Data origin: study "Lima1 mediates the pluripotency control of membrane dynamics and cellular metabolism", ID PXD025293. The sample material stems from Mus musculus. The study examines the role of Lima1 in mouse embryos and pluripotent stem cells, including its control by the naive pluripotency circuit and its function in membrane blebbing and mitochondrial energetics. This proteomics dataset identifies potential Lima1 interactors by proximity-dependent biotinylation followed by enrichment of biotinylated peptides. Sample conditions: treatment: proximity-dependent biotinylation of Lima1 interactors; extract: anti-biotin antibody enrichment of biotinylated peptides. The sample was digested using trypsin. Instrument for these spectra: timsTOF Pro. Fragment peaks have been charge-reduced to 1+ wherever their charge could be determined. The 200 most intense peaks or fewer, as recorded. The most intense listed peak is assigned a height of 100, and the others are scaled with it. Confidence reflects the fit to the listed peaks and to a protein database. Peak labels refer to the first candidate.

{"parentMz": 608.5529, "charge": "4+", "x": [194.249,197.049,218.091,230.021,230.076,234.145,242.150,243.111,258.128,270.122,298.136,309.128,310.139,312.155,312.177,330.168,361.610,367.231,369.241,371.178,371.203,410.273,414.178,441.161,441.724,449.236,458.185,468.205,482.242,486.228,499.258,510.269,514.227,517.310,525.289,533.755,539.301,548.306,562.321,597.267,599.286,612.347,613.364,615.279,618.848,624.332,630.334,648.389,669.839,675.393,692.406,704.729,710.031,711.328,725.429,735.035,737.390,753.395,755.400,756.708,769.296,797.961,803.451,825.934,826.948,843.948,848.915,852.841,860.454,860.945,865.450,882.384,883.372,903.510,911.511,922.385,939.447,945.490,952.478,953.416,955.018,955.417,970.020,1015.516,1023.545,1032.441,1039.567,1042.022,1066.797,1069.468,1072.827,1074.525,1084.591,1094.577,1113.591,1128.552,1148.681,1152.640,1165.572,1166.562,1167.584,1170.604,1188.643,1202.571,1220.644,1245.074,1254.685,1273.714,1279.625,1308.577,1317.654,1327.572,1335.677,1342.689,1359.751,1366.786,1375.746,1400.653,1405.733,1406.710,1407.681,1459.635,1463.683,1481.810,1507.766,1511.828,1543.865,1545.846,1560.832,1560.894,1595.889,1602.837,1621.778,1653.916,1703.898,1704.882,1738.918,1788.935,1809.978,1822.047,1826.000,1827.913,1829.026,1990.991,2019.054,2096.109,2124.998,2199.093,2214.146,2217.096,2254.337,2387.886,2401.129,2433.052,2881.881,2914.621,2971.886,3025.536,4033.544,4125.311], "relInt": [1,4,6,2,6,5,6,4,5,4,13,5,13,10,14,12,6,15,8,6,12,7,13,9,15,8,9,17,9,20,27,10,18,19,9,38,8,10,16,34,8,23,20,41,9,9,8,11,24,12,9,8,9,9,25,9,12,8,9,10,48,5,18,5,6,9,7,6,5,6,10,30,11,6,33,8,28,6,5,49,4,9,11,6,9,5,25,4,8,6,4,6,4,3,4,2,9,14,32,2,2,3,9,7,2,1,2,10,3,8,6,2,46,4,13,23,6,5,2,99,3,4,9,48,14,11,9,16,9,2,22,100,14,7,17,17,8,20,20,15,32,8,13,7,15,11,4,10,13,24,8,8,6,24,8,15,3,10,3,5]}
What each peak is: int. AGI 242.150; b3 312.155; y2 312.177; y3 449.236; int. PETW 514.227; y8^2 533.755; int. PETWT 615.279; y13^2 753.395; y5 769.296; y6 882.384; y16^2 945.490; y7 953.416; y9 1165.572; y11 1335.677; y12 1406.710; y14 1602.837; y17 1990.991; y19-H2O 2199.093; y19 2217.096
Top candidate: DVPETWTPVAGIVIALC(cam)C(cam)HHR (confidence 99%)
Elemental formula: C107H167N31O30S2
Mass error: -4.6 ppm
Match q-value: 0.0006
Precursor neutral mass: 2430.182 Da
Residues the ladder does not order: D1-V2, W6-T7, G11-I12, H20-R21